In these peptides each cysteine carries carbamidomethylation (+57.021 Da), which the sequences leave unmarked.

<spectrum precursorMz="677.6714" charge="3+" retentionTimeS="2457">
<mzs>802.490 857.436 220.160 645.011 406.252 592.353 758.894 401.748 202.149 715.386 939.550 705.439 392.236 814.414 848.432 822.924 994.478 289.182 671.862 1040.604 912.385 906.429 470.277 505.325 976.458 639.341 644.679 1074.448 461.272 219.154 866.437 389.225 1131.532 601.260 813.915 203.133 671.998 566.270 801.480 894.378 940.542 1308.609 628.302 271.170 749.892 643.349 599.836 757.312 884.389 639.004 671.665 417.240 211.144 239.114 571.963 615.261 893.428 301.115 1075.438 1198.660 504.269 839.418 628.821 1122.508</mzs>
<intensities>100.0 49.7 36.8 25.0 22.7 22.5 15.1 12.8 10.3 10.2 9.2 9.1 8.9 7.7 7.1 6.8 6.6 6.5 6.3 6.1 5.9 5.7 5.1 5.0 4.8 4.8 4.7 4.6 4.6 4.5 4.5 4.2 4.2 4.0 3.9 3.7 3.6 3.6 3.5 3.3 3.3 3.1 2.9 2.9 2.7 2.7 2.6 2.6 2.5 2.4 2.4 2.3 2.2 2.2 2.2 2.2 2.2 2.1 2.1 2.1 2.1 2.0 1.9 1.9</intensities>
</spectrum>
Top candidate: SK[+4.0251]S[+79.9663]QSSGSSATHPISVPGAR[+6.0201] (0.75) or SK[+4.0251]SQS[+79.9663]SGSSATHPISVPGAR[+6.0201] (0.15)
Species: Homo sapiens
Precursor neutral mass: 2029.992 Da
Annotated peaks (top candidate): 202.15 -> b2-H2O; 203.13 -> b2-NH3; 211.14 -> internal-PI; 220.16 -> b2; 239.11 -> internal-TH; 289.18 -> b3-H3PO4; 389.23 -> y4-NH3; 401.75 -> y8++; 406.25 -> y4; 417.24 -> b4-H3PO4; 461.27 -> y9-H2O++; 470.28 -> y9++; 504.27 -> b5-H3PO4; 505.33 -> y5; 566.27 -> b12-H3PO4++; 592.35 -> y6; 599.84 -> y12++; 615.26 -> b12++; 643.35 -> y13++; 645.01 -> p-H3PO4+++; 671.67 -> p-H2O+++; 671.86 -> y14++; 672.00 -> p-NH3+++; 705.44 -> y7; 715.39 -> y15++; 749.89 -> y16-H2O++; 758.89 -> y16++; 802.49 -> y8; 813.92 -> y17-H2O++; 814.41 -> y17-NH3++; 822.92 -> y17++; 857.44 -> y18-H3PO4++; 893.43 -> b10-H3PO4; 906.43 -> y18++; 939.55 -> y9; 994.48 -> b11-H3PO4; 1040.60 -> y10; 1074.45 -> b11-H2O; 1075.44 -> b11-NH3; 1131.53 -> b12-H3PO4; 1198.66 -> y12

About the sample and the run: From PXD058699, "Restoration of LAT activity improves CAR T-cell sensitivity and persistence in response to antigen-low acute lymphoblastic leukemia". Material from Homo sapiens was analysed. The sample: strain: Jurkat (CD22BBz CAR clone) co-incubated with NALM6; material: cells; time: 15 min co-incubation; extract: phosphopeptides (TiO2 and Fe-NTA enrichment); fraction: high pH fraction 11. Digestion enzyme: trypsin. The instrument was Q Exactive HF-X, and the fragmentation method was HCD.